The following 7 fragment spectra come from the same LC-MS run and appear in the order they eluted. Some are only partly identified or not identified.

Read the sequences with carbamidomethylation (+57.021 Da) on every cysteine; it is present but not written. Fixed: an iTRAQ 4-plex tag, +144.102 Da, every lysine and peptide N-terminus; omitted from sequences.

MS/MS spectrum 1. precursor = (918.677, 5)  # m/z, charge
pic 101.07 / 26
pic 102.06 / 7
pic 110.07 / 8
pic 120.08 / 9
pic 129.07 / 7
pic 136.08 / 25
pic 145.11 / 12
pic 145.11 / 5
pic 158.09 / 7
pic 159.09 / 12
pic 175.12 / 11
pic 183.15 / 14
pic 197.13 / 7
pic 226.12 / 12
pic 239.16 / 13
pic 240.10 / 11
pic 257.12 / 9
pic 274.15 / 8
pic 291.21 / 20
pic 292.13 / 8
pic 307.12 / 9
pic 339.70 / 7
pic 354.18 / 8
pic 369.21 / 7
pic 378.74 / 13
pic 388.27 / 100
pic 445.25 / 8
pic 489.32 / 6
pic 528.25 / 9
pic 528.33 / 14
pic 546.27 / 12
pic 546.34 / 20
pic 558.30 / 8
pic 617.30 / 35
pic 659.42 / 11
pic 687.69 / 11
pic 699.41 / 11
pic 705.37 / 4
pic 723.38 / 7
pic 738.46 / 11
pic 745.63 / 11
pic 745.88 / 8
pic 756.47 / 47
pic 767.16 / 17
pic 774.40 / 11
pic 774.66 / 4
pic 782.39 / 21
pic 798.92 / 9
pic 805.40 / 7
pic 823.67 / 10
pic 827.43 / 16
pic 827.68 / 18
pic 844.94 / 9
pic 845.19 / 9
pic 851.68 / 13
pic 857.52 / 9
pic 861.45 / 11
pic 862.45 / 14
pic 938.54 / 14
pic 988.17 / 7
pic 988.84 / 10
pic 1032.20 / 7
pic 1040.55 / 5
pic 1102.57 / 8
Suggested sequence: ENSAAPS[+79.9663]PGRPQSASPAKEEQKSETLVNAQQTPLGTPK via the M+2 peak (45%) / ENSAAPSPGRPQSAS[+79.9663]PAKEEQKSETLVNAQQTPLGTPK via the M+2 peak (40%) / ENSAAPSPGRPQS[+79.9663]ASPAKEEQKSETLVNAQQTPLGTPK via the M+2 peak (5%)
The fragments leave the site open.
Interpreted peaks for the leading candidate:
pic 101.07 / 26 imm Q
pic 102.06 / 7 imm E
pic 110.07 / 8 ?
pic 120.08 / 9 ?
pic 129.07 / 7 ?
pic 136.08 / 25 ?
pic 145.11 / 12 cleaved tag
pic 145.11 / 5 ?
pic 158.09 / 7 ?
pic 159.09 / 12 ?
pic 175.12 / 11 ?
pic 183.15 / 14 ?
pic 197.13 / 7 ?
pic 226.12 / 12 int PQ
pic 239.16 / 13 ?
pic 240.10 / 11 ?
pic 257.12 / 9 int QQ
pic 274.15 / 8 b1
pic 291.21 / 20 y1
pic 292.13 / 8 ?
pic 307.12 / 9 ?
pic 339.70 / 7 ?
pic 354.18 / 8 ?
pic 369.21 / 7 int TPLG
pic 378.74 / 13 y6²⁺
pic 388.27 / 100 y2
pic 445.25 / 8 ?
pic 489.32 / 6 y3
pic 528.25 / 9 b4-H2O
pic 528.33 / 14 y4-H2O
pic 546.27 / 12 b4
pic 546.34 / 20 y4
pic 558.30 / 8 ?
pic 617.30 / 35 b5
pic 659.42 / 11 y5
pic 687.69 / 11 ?
pic 699.41 / 11 ?
pic 705.37 / 4 ?
pic 723.38 / 7 ?
pic 738.46 / 11 y6-H2O
pic 745.63 / 11 ?
pic 745.88 / 8 ?
pic 756.47 / 47 y6
pic 767.16 / 17 ?
pic 774.40 / 11 ?
pic 774.66 / 4 ?
pic 782.39 / 21 b15-H3PO4²⁺
pic 798.92 / 9 ?
pic 805.40 / 7 ?
pic 823.67 / 10 ?
pic 827.43 / 16 ?
pic 827.68 / 18 ?
pic 844.94 / 9 ?
pic 845.19 / 9 ?
pic 851.68 / 13 ?
pic 857.52 / 9 y7
pic 861.45 / 11 ?
pic 862.45 / 14 ?
pic 938.54 / 14 ?
pic 988.17 / 7 ?
pic 988.84 / 10 ?
pic 1032.20 / 7 ?
pic 1040.55 / 5 ?
pic 1102.57 / 8 ?

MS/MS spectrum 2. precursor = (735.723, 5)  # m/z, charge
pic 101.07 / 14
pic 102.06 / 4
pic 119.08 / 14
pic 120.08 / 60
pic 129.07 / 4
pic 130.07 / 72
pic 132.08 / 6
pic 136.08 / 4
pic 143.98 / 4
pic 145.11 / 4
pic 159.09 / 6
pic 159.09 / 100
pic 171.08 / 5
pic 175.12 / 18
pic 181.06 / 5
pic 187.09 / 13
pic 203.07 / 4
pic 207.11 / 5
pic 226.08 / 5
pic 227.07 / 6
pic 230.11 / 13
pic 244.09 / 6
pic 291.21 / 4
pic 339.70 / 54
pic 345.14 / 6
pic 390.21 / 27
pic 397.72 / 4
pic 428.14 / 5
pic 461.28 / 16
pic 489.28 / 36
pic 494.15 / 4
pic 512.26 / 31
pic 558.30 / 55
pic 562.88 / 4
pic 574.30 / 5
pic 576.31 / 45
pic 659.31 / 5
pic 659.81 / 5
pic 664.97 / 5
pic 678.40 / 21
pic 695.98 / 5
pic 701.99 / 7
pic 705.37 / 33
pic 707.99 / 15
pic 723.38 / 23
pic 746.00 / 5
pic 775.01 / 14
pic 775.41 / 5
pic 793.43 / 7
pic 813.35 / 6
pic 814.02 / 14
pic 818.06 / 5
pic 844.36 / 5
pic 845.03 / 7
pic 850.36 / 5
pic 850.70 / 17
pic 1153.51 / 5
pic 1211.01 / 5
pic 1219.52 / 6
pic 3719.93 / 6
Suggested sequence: STGVSFWTQDS[+79.9663]DENEQERQSDTEDGSSKR via the M+1 peak (45%) / STGVSFWTQDSDENEQERQS[+79.9663]DTEDGSSKR via the M+1 peak (30%) / STGVSFWT[+79.9663]QDSDENEQERQSDTEDGSSKR via the M+1 peak (10%)
The fragments leave the site open.
Interpreted peaks for the leading candidate:
pic 101.07 / 14 imm Q
pic 102.06 / 4 imm E
pic 119.08 / 14 ?
pic 120.08 / 60 imm F
pic 129.07 / 4 ?
pic 130.07 / 72 ?
pic 132.08 / 6 ?
pic 136.08 / 4 ?
pic 143.98 / 4 ?
pic 145.11 / 4 cleaved tag
pic 159.09 / 6 ?
pic 159.09 / 100 imm W
pic 171.08 / 5 ?
pic 175.12 / 18 y1
pic 181.06 / 5 ?
pic 187.09 / 13 ?
pic 203.07 / 4 int SD
pic 207.11 / 5 ?
pic 226.08 / 5 ?
pic 227.07 / 6 ?
pic 230.11 / 13 int TQ
pic 244.09 / 6 int QD
pic 291.21 / 4 ?
pic 339.70 / 54 y5²⁺
pic 345.14 / 6 int TQD
pic 390.21 / 27 b3
pic 397.72 / 4 ?
pic 428.14 / 5 ?
pic 461.28 / 16 a4
pic 489.28 / 36 b4
pic 494.15 / 4 ?
pic 512.26 / 31 y8²⁺
pic 558.30 / 55 b5-H2O
pic 562.88 / 4 ?
pic 574.30 / 5 ?
pic 576.31 / 45 b5
pic 659.31 / 5 ?
pic 659.81 / 5 ?
pic 664.97 / 5 ?
pic 678.40 / 21 y5
pic 695.98 / 5 ?
pic 701.99 / 7 ?
pic 705.37 / 33 b6-H2O
pic 707.99 / 15 ?
pic 723.38 / 23 b6
pic 746.00 / 5 ?
pic 775.01 / 14 ?
pic 775.41 / 5 ?
pic 793.43 / 7 y6
pic 813.35 / 6 ?
pic 814.02 / 14 ?
pic 818.06 / 5 ?
pic 844.36 / 5 ?
pic 845.03 / 7 ?
pic 850.36 / 5 ?
pic 850.70 / 17 ?
pic 1153.51 / 5 ?
pic 1211.01 / 5 y19²⁺
pic 1219.52 / 6 ?
pic 3719.93 / 6 ?

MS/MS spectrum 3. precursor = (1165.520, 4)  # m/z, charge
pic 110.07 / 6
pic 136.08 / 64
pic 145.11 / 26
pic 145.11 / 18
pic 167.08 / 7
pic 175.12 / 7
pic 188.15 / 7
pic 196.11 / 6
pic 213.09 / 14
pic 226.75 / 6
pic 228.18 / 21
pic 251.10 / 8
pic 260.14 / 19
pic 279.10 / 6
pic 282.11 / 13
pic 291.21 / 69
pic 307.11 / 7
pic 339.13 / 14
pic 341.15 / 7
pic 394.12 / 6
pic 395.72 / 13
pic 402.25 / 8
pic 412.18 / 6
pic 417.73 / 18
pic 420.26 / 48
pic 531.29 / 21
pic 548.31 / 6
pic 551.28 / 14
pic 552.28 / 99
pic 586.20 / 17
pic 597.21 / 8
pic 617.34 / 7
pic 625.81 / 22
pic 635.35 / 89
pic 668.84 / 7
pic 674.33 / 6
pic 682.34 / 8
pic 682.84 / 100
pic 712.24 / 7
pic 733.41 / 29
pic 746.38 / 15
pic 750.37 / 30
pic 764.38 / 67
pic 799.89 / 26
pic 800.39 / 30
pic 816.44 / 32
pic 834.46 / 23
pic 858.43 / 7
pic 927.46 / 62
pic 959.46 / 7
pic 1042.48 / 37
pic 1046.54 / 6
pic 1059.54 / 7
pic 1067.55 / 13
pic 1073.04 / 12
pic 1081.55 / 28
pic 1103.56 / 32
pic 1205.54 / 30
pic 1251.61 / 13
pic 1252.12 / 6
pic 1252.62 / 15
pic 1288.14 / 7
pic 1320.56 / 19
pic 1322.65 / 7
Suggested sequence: DSGGKTPGDFNYAYQKPENAAGS[+79.9663]PDEEDYDYESQEK via the M+1 peak (95%)
Monoisotopic mass: 4657.0417 Da; Order not fixed by the main ion series: S2-K5, P7-D9, Y14-K16, P17-N19, G22-E27, Y31-E32
Interpreted peaks:
pic 110.07 / 6 ?
pic 136.08 / 64 imm Y
pic 145.11 / 26 cleaved tag
pic 145.11 / 18 ?
pic 167.08 / 7 ?
pic 175.12 / 7 ?
pic 188.15 / 7 ?
pic 196.11 / 6 ?
pic 213.09 / 14 int PD
pic 226.75 / 6 ?
pic 228.18 / 21 ?
pic 251.10 / 8 int DY-CO
pic 260.14 / 19 b1
pic 279.10 / 6 int DY
pic 282.11 / 13 ?
pic 291.21 / 69 y1
pic 307.11 / 7 ?
pic 339.13 / 14 ?
pic 341.15 / 7 int PEN
pic 394.12 / 6 int DYD
pic 395.72 / 13 ?
pic 402.25 / 8 y2-H2O
pic 412.18 / 6 int PENA
pic 417.73 / 18 b6²⁺
pic 420.26 / 48 y2
pic 531.29 / 21 y3-NH3
pic 548.31 / 6 y3
pic 551.28 / 14 ?
pic 552.28 / 99 b9²⁺
pic 586.20 / 17 int PDEED
pic 597.21 / 8 ?
pic 617.34 / 7 y4-H2O
pic 625.81 / 22 b10²⁺
pic 635.35 / 89 y4
pic 668.84 / 7 ?
pic 674.33 / 6 b11-NH3²⁺
pic 682.34 / 8 ?
pic 682.84 / 100 b11²⁺
pic 712.24 / 7 ?
pic 733.41 / 29 b5
pic 746.38 / 15 y5-H2O
pic 750.37 / 30 ?
pic 764.38 / 67 b12²⁺
pic 799.89 / 26 b13²⁺
pic 800.39 / 30 b13²⁺ M+1
pic 816.44 / 32 b6-H2O
pic 834.46 / 23 b6
pic 858.43 / 7 b20³⁺
pic 927.46 / 62 y6
pic 959.46 / 7 ?
pic 1042.48 / 37 y7
pic 1046.54 / 6 ?
pic 1059.54 / 7 ?
pic 1067.55 / 13 ?
pic 1073.04 / 12 b16-NH3²⁺
pic 1081.55 / 28 b16²⁺
pic 1103.56 / 32 b9
pic 1205.54 / 30 y8
pic 1251.61 / 13 b19²⁺
pic 1252.12 / 6 ?
pic 1252.62 / 15 ?
pic 1288.14 / 7 ?
pic 1320.56 / 19 y9
pic 1322.65 / 7 b21²⁺

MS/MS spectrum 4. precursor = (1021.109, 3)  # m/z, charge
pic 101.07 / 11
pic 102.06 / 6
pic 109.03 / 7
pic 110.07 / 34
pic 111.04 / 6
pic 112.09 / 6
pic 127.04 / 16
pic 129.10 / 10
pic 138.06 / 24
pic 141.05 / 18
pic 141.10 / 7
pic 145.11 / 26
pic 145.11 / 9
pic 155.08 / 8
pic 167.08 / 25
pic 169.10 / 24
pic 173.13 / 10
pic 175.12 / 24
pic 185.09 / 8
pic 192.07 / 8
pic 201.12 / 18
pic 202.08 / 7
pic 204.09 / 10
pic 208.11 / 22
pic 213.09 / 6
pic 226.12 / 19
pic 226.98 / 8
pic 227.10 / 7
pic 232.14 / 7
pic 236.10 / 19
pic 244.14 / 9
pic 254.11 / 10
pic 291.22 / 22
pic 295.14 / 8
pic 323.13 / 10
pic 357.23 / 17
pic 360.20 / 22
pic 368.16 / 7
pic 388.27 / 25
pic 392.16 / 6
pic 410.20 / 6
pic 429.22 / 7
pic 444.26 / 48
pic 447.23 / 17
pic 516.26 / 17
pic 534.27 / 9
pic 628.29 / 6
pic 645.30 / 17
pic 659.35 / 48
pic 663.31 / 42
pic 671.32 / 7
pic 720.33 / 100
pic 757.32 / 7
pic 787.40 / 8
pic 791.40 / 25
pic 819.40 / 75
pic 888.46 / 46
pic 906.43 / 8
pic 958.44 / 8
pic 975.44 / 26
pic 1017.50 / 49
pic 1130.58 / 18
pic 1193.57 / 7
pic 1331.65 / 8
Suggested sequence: SQSSEGVSSLSSS[+79.9663]PSNSLETQSQSLS[+79.9663]R via the M+1 peak (40%) / SQSSEGVSS[+79.9663]LSSSPSNSLETQSQSLS[+79.9663]R via the M+1 peak (20%) / SQSSEGVSSLSSSPS[+79.9663]NSLETQSQSLS[+79.9663]R via the M+1 peak (15%) / SQSSEGVSSLSS[+79.9663]SPSNSLETQSQSLS[+79.9663]R via the M+1 peak (15%)
The fragments leave the site open.
Interpreted peaks for the leading candidate:
pic 101.07 / 11 imm Q
pic 102.06 / 6 imm E
pic 109.03 / 7 ?
pic 110.07 / 34 ?
pic 111.04 / 6 ?
pic 112.09 / 6 imm R-NH3
pic 127.04 / 16 ?
pic 129.10 / 10 ?
pic 138.06 / 24 ?
pic 141.05 / 18 ?
pic 141.10 / 7 ?
pic 145.11 / 26 cleaved tag
pic 145.11 / 9 ?
pic 155.08 / 8 ?
pic 167.08 / 25 int PS-H2O
pic 169.10 / 24 ?
pic 173.13 / 10 int SL-CO
pic 175.12 / 24 y1
pic 185.09 / 8 int PS
pic 192.07 / 8 ?
pic 201.12 / 18 int SL
pic 202.08 / 7 int SN
pic 204.09 / 10 ?
pic 208.11 / 22 ?
pic 213.09 / 6 ?
pic 226.12 / 19 ?
pic 226.98 / 8 ?
pic 227.10 / 7 ?
pic 232.14 / 7 b1
pic 236.10 / 19 ?
pic 244.14 / 9 y2-H3PO4
pic 254.11 / 10 ?
pic 291.22 / 22 ?
pic 295.14 / 8 ?
pic 323.13 / 10 ?
pic 357.23 / 17 y3-H3PO4
pic 360.20 / 22 b2
pic 368.16 / 7 ?
pic 388.27 / 25 ?
pic 392.16 / 6 ?
pic 410.20 / 6 ?
pic 429.22 / 7 b3-H2O
pic 444.26 / 48 y4-H3PO4
pic 447.23 / 17 b3
pic 516.26 / 17 b4-H2O
pic 534.27 / 9 b4
pic 628.29 / 6 int PSNSLE
pic 645.30 / 17 b5-H2O
pic 659.35 / 48 y6-H3PO4
pic 663.31 / 42 b5
pic 671.32 / 7 ?
pic 720.33 / 100 b6
pic 757.32 / 7 y6
pic 787.40 / 8 y7-H3PO4
pic 791.40 / 25 a7
pic 819.40 / 75 b7
pic 888.46 / 46 y8-H3PO4
pic 906.43 / 8 b8
pic 958.44 / 8 ?
pic 975.44 / 26 b9-H2O
pic 1017.50 / 49 y9-H3PO4
pic 1130.58 / 18 y10-H3PO4
pic 1193.57 / 7 b11
pic 1331.65 / 8 y12-H3PO4

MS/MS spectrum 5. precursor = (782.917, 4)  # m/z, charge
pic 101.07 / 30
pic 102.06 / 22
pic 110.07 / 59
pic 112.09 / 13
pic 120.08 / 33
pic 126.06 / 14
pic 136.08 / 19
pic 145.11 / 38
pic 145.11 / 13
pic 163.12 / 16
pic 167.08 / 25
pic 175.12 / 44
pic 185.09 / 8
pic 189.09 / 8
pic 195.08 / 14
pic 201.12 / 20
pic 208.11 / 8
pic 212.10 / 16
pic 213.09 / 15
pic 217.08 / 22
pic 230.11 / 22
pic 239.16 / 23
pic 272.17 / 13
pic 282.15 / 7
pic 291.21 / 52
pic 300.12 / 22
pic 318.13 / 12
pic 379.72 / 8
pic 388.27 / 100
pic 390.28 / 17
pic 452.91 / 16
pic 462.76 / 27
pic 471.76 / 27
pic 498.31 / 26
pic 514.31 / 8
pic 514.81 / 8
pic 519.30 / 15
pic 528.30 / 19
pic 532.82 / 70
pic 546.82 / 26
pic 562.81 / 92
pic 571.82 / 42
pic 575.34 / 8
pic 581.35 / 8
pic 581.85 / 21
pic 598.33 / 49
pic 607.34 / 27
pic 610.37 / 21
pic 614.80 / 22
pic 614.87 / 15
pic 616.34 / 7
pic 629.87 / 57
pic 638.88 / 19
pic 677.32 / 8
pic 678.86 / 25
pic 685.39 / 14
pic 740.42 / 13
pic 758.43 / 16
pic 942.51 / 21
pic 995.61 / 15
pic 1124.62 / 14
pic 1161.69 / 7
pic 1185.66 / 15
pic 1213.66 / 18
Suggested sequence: RLQESPSLSALSETQPPS[+79.9663]PARPSVPK via the M+1 peak (85%)
Monoisotopic mass: 3126.6318 Da; Order not fixed by the main ion series: R1-S5, P6-S7, L11-Q15, P16-S18, P19-V24
Interpreted peaks:
pic 101.07 / 30 imm Q
pic 102.06 / 22 imm E
pic 110.07 / 59 ?
pic 112.09 / 13 imm R-NH3
pic 120.08 / 33 ?
pic 126.06 / 14 ?
pic 136.08 / 19 ?
pic 145.11 / 38 cleaved tag
pic 145.11 / 13 ?
pic 163.12 / 16 ?
pic 167.08 / 25 int SP-H2O
pic 175.12 / 44 ?
pic 185.09 / 8 int SP
pic 189.09 / 8 int ES-CO
pic 195.08 / 14 ?
pic 201.12 / 20 int SL
pic 208.11 / 8 ?
pic 212.10 / 16 int TQ-H2O
pic 213.09 / 15 ?
pic 217.08 / 22 int ES
pic 230.11 / 22 int TQ
pic 239.16 / 23 ?
pic 272.17 / 13 ?
pic 282.15 / 7 ?
pic 291.21 / 52 y1
pic 300.12 / 22 int SET-H2O
pic 318.13 / 12 int SET
pic 379.72 / 8 b5²⁺
pic 388.27 / 100 y2
pic 390.28 / 17 ?
pic 452.91 / 16 y11³⁺
pic 462.76 / 27 b7-H2O²⁺
pic 471.76 / 27 b7²⁺
pic 498.31 / 26 y8²⁺
pic 514.31 / 8 ?
pic 514.81 / 8 ?
pic 519.30 / 15 b8-H2O²⁺
pic 528.30 / 19 b8²⁺
pic 532.82 / 70 y9-H3PO4²⁺
pic 546.82 / 26 ?
pic 562.81 / 92 b9-H2O²⁺
pic 571.82 / 42 b9²⁺
pic 575.34 / 8 ?
pic 581.35 / 8 y10-H3PO4²⁺
pic 581.85 / 21 y10-H3PO4²⁺ M+1
pic 598.33 / 49 b10-H2O²⁺
pic 607.34 / 27 b10²⁺
pic 610.37 / 21 ?
pic 614.80 / 22 ?
pic 614.87 / 15 ?
pic 616.34 / 7 ?
pic 629.87 / 57 y11-H3PO4²⁺
pic 638.88 / 19 ?
pic 677.32 / 8 ?
pic 678.86 / 25 y11²⁺
pic 685.39 / 14 ?
pic 740.42 / 13 b5-H2O
pic 758.43 / 16 b5
pic 942.51 / 21 b7
pic 995.61 / 15 y8
pic 1124.62 / 14 b9-H2O
pic 1161.69 / 7 y10-H3PO4
pic 1185.66 / 15 a10
pic 1213.66 / 18 b10

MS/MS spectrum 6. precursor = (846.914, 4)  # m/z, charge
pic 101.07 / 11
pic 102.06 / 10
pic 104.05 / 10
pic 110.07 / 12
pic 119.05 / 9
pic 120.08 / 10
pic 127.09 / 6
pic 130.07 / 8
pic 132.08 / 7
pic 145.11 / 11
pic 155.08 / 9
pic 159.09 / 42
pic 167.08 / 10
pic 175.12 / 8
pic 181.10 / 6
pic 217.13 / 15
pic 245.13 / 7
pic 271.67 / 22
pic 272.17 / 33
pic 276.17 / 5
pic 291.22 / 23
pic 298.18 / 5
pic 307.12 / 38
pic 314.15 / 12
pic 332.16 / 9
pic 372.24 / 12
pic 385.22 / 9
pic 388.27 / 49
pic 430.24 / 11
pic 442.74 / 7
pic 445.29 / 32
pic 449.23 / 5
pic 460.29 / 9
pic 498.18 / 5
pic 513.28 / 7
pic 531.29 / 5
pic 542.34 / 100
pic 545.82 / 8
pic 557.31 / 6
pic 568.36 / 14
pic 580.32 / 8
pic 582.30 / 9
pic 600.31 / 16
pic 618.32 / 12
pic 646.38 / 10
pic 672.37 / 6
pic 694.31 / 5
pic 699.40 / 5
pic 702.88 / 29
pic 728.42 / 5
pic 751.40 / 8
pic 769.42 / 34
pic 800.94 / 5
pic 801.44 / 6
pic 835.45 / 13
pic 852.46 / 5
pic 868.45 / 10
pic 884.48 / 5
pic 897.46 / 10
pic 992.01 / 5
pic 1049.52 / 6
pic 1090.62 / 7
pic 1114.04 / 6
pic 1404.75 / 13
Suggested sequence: NKDGKDQGEPVS[+79.9663]PSEDEPFSWPGPK via the M+1 peak (98%)
Monoisotopic mass: 3382.6206 Da; Order not fixed by the main ion series: N1-D3, G4-D6, Q7-E9, S12-S20
Interpreted peaks:
pic 101.07 / 11 imm Q
pic 102.06 / 10 imm E
pic 104.05 / 10 ?
pic 110.07 / 12 ?
pic 119.05 / 9 ?
pic 120.08 / 10 imm F
pic 127.09 / 6 int PG-CO
pic 130.07 / 8 ?
pic 132.08 / 7 ?
pic 145.11 / 11 cleaved tag
pic 155.08 / 9 int PG
pic 159.09 / 42 imm W
pic 167.08 / 10 ?
pic 175.12 / 8 ?
pic 181.10 / 6 ?
pic 217.13 / 15 int PF-CO
pic 245.13 / 7 int PF
pic 271.67 / 22 y4²⁺
pic 272.17 / 33 ?
pic 276.17 / 5 ?
pic 291.22 / 23 y1
pic 298.18 / 5 ?
pic 307.12 / 38 ?
pic 314.15 / 12 int PFS-H2O
pic 332.16 / 9 int PFS
pic 372.24 / 12 ?
pic 385.22 / 9 ?
pic 388.27 / 49 y2
pic 430.24 / 11 ?
pic 442.74 / 7 ?
pic 445.29 / 32 y3
pic 449.23 / 5 ?
pic 460.29 / 9 ?
pic 498.18 / 5 ?
pic 513.28 / 7 ?
pic 531.29 / 5 ?
pic 542.34 / 100 y4
pic 545.82 / 8 b6²⁺
pic 557.31 / 6 ?
pic 568.36 / 14 ?
pic 580.32 / 8 ?
pic 582.30 / 9 ?
pic 600.31 / 16 ?
pic 618.32 / 12 ?
pic 646.38 / 10 b3
pic 672.37 / 6 ?
pic 694.31 / 5 ?
pic 699.40 / 5 ?
pic 702.88 / 29 b9²⁺
pic 728.42 / 5 y5
pic 751.40 / 8 b10²⁺
pic 769.42 / 34 ?
pic 800.94 / 5 b11²⁺
pic 801.44 / 6 b11²⁺ M+1
pic 835.45 / 13 b12-H3PO4²⁺
pic 852.46 / 5 ?
pic 868.45 / 10 ?
pic 884.48 / 5 ?
pic 897.46 / 10 ?
pic 992.01 / 5 b15-H3PO4²⁺
pic 1049.52 / 6 b16-H3PO4²⁺
pic 1090.62 / 7 b6
pic 1114.04 / 6 b17-H3PO4²⁺
pic 1404.75 / 13 b9

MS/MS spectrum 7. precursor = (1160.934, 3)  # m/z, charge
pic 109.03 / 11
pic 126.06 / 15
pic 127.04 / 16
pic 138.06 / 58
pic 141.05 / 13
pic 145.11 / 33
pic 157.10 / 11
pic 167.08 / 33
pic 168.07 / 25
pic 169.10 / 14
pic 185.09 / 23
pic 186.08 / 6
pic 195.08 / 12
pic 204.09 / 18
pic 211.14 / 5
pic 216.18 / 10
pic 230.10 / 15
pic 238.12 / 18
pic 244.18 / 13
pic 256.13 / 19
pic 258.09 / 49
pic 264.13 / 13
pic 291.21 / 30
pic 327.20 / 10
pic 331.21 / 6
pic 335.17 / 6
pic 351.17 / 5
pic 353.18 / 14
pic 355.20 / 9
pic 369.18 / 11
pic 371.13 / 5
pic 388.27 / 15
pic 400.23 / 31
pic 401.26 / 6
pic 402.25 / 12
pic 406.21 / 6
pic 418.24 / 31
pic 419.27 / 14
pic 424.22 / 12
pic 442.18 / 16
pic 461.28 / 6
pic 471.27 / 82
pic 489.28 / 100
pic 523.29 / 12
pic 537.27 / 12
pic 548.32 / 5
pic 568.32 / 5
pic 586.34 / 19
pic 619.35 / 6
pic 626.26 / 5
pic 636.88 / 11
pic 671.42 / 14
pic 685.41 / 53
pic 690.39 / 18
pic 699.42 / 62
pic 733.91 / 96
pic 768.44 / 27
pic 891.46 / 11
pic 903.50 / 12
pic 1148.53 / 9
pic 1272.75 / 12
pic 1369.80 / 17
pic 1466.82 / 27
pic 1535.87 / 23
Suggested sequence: VSSAPIPCPSPSPAPSAVPS[+79.9663]PPKNVAAEQK via the M+1 peak (98%)
Monoisotopic mass: 3478.7897 Da; Order not fixed by the main ion series: P7-S20, P22-K23, N24-V25
Interpreted peaks:
pic 109.03 / 11 ?
pic 126.06 / 15 ?
pic 127.04 / 16 ?
pic 138.06 / 58 ?
pic 141.05 / 13 ?
pic 145.11 / 33 cleaved tag
pic 157.10 / 11 int PS-CO
pic 167.08 / 33 int PS-H2O
pic 168.07 / 25 ?
pic 169.10 / 14 int AP
pic 185.09 / 23 int PS
pic 186.08 / 6 ?
pic 195.08 / 12 ?
pic 204.09 / 18 ?
pic 211.14 / 5 int PI
pic 216.18 / 10 a1
pic 230.10 / 15 int PC-CO
pic 238.12 / 18 int SAP-H2O
pic 244.18 / 13 b1
pic 256.13 / 19 int SAP
pic 258.09 / 49 int PC
pic 264.13 / 13 ?
pic 291.21 / 30 y1
pic 327.20 / 10 ?
pic 331.21 / 6 b2
pic 335.17 / 6 ?
pic 351.17 / 5 ?
pic 353.18 / 14 int PSPA
pic 355.20 / 9 int PSAV
pic 369.18 / 11 int PSPS
pic 371.13 / 5 ?
pic 388.27 / 15 ?
pic 400.23 / 31 b3-H2O
pic 401.26 / 6 y2-H2O
pic 402.25 / 12 y2-NH3
pic 406.21 / 6 ?
pic 418.24 / 31 b3
pic 419.27 / 14 y2
pic 424.22 / 12 int PAPSA
pic 442.18 / 16 int PCPS
pic 461.28 / 6 a4
pic 471.27 / 82 b4-H2O
pic 489.28 / 100 b4
pic 523.29 / 12 int PAPSAV
pic 537.27 / 12 int PSPSPA
pic 548.32 / 5 y3
pic 568.32 / 5 b5-H2O
pic 586.34 / 19 b5
pic 619.35 / 6 y4
pic 626.26 / 5 int PCPSPS
pic 636.88 / 11 y9²⁺
pic 671.42 / 14 a6
pic 685.41 / 53 y10²⁺
pic 690.39 / 18 y5
pic 699.42 / 62 b6
pic 733.91 / 96 ?
pic 768.44 / 27 y12-H3PO4²⁺
pic 891.46 / 11 ?
pic 903.50 / 12 y7
pic 1148.53 / 9 ?
pic 1272.75 / 12 y9
pic 1369.80 / 17 y10
pic 1466.82 / 27 ?
pic 1535.87 / 23 y12-H3PO4

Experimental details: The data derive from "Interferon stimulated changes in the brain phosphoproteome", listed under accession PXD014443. Sample origin: Mus musculus. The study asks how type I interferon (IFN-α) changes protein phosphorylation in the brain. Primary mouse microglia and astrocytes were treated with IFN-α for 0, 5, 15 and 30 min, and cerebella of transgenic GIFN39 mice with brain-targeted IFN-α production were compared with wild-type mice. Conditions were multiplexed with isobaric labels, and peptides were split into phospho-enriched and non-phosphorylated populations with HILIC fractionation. Recorded for this sample: material: primary astrocytes; extract: singly phosphorylated peptides; fraction: 2. Cleaved with trypsin. Measured on Q Exactive.